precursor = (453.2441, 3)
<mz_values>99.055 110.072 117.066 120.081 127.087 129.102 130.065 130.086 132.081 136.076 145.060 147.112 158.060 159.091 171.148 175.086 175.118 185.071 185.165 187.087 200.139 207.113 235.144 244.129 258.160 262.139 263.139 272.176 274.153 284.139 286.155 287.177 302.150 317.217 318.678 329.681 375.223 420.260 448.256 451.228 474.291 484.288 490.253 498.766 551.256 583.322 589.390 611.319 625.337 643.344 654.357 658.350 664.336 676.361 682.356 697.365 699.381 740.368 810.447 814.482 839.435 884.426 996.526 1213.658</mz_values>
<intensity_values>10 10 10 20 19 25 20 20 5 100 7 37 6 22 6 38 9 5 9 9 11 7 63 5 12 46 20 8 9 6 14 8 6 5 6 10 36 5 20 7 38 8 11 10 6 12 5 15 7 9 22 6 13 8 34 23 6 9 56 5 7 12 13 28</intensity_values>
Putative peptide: YVVWLNEHGIK (strong, 90%)
Modified residues: none; Chemical formula: C65H96N16O16; Calculated monoisotopic mass: 1356.7190 Da; Explained intensity: 41%; Cleavages seen: 7 of 10; Source protein: Vps41 beta-propeller domain-containing protein (SMACR_07507, A0A8S8ZB61); Protein positions: 339-349; Protein's organism: Sordaria macrospora; Precursor neutral mass: 1356.710 Da
Fragment annotation: 147.112 = y1; 317.217 = y3; 583.322 = y5; 697.365 = y6; 810.447 = y7; 996.526 = y8; 498.766 = y8++; 263.139 = b2; 129.102 = y1-H2O; 130.086 = y1-NH3; 490.253 = y8-NH3++; 235.144 = a2; 110.072 = imm H; 136.076 = imm Y; 159.091 = imm W

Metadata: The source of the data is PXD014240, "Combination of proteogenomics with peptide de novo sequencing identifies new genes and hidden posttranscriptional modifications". Sampled organism(s): Sordaria macrospora. Sample details: strain: R19027 (wild type); genotype: wild type; genome: PRJNA391581; material: mycelium; time: 7 days; medium: BMM liquid medium; method: trypsin digestion, pH 8. Proteolytic enzyme: trypsin.